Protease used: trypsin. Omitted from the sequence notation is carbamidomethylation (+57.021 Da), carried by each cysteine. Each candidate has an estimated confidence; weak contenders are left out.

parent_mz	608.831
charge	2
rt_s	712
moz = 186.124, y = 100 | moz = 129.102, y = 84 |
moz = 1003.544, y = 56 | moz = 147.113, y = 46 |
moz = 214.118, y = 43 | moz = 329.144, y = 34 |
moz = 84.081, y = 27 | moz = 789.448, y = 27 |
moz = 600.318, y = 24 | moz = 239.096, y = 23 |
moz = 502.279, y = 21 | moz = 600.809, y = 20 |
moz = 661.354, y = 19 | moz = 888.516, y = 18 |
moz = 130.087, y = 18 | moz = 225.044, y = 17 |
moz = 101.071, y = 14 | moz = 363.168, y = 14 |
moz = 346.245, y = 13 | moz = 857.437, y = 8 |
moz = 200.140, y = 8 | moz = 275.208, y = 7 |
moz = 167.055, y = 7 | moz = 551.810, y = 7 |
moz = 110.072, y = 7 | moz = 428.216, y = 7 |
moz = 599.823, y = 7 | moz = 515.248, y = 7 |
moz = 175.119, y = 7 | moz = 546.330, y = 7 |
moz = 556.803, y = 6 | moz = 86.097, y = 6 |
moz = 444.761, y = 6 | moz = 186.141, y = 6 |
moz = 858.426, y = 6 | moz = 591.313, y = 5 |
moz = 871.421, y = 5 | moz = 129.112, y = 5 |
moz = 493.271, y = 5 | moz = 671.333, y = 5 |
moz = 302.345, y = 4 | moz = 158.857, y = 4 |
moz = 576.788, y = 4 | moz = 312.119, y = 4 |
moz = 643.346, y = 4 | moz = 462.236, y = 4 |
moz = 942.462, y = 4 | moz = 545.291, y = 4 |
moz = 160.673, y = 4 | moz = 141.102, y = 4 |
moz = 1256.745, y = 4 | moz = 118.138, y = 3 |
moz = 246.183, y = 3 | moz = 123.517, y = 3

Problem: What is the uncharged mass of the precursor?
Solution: Computed: 1215.647 Da. Method: (m/z − 1.00728) × 2.

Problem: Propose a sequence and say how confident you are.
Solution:
#1 NVDVKDAEAKK - confident

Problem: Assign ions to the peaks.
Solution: 147.113 [y1], 275.208 [y2], 346.245 [y3], 546.330 [y5], 661.354 [y6], 789.448 [y7], 888.516 [y8], 444.761 [y8++], 1003.544 [y9], 502.279 [y9++], 551.810 [y10++], 214.118 [b2], 329.144 [b3], 428.216 [b4], 671.333 [b6], 871.421 [b8], 942.462 [b9], 129.102 [y1-H2O], 130.087 [y1-NH3], 643.346 [y6-H2O], 493.271 [y9-H2O++], 312.119 [b3-NH3], 186.124 [a2], 599.823 [parent-H2O++], 600.318 [parent-NH3++], 200.140 [internal AK], 84.081 [Imm-K-NH3]

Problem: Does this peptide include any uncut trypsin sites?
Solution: 2 missed, following K5 and K10.

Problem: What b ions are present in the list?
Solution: b2, b3, b4, b6, b8 and b9.

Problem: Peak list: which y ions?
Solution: y1, y2, y3, y5, y6, y7, y8, y9 and y10.